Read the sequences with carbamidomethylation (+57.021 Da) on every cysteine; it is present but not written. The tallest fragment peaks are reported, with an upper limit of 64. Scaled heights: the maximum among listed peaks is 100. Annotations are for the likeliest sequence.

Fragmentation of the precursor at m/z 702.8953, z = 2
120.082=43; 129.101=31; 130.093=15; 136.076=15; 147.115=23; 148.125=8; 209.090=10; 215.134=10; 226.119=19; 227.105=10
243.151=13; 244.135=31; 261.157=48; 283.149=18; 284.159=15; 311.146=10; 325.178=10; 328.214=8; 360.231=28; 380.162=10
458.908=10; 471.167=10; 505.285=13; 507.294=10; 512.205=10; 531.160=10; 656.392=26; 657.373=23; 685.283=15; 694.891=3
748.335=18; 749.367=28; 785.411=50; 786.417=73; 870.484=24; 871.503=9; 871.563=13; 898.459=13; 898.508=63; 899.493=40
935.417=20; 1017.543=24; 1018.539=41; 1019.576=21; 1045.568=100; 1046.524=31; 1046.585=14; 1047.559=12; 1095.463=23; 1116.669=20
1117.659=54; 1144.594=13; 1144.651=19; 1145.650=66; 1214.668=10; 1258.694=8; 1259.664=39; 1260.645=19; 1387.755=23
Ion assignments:
  120.082 imm F
  147.115 y1+
  244.135 y2-NH3+
  261.157 y2+
  360.231 y3+
  507.294 y4+
  785.411 b7+
  898.508 b8+
  1018.539 y9-H2O+
  1045.568 b9+
  1144.651 b10+
  1258.694 b11+
Likeliest peptide: RVLTGEELFVNK
Assignment confidence: 90%
Alternative assignments: nothing close
Modified residues: none
Error: -0.9 ppm
Bond coverage: 5 of 11
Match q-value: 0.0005
Precursor neutral mass: 1403.776 Da
Residues the ladder does not order: R1-E7

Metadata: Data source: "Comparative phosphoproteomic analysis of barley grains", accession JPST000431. Conditions of this sample: organism: Hordeum vulgare; material: seed embryo; extract: phosphopeptide enrichment (HAMMOC). Proteins were digested with trypsin. For these measurements the instrument was TripleTOF 5600.